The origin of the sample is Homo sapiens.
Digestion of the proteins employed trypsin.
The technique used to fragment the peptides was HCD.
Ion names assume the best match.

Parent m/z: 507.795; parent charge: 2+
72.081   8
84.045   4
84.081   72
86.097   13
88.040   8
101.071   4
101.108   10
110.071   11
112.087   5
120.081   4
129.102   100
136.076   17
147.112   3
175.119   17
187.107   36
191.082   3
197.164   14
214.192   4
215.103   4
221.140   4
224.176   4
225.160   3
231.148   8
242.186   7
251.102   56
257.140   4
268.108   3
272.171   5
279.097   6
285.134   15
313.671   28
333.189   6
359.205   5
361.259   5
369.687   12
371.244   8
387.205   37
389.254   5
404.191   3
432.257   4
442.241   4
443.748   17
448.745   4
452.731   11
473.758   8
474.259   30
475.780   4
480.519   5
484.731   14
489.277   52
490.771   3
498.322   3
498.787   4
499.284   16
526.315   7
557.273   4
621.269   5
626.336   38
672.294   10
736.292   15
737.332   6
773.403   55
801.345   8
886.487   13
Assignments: 175.119 (y1 +R), 333.189 (y3 +GT), 432.257 (y4 +V), 489.277 (y5 +G), 626.336 (y6 +H), 313.671 (y6(2+)), 773.403 (y7 +F), 387.205 (y7(2+)), 886.487 (y8 +I), 443.748 (y8(2+)), 242.186 (b2 +KI), 389.254 (b3 +F), 526.315 (b4 +H), 224.176 (b2-H2O), 225.160 (b2-NH3), 371.244 (b3-H2O), 101.108 (a1), 214.192 (a2), 361.259 (a3), 498.322 (a4), 498.787 (precursor-H2O(2+)), 499.284 (precursor-NH3(2+)), 257.140 (internal FH-CO), 285.134 (internal FH), 72.081 (imm V), 84.081 (imm K-NH3), 86.097 (imm L/I), 110.071 (imm H), 112.087 (imm R-NH3), 120.081 (imm F)
Proposed peptides:
- KIFHGVGTR, 99%
Chemical formula: C46H75N15O11; Cleavages seen: 7 of 8; Organism: Homo sapiens